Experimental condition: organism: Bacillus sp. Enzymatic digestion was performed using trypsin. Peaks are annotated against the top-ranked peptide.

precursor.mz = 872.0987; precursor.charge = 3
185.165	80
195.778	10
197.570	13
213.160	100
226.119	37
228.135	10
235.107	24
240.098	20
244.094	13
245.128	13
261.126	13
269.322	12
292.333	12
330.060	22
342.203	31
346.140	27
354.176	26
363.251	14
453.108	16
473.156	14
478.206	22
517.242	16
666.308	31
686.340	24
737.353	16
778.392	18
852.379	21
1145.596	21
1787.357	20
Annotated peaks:
b2: 213.160
a2: 185.165
b3: 342.203
y5: 666.308
int(PNHE): 478.206
y7: 852.379
b10: 1145.596
y6: 737.353
int(QD): 244.094
int(IN): 228.135
Leading candidate: VLEINPNHEVFQTLQDAFEQDK (probable)
Modified residues: none
Chemical formula: C116H176N30O39
Mass error: +1.2 ppm
Share of listed intensity explained: 50%
Measured neutral mass: 2613.274 Da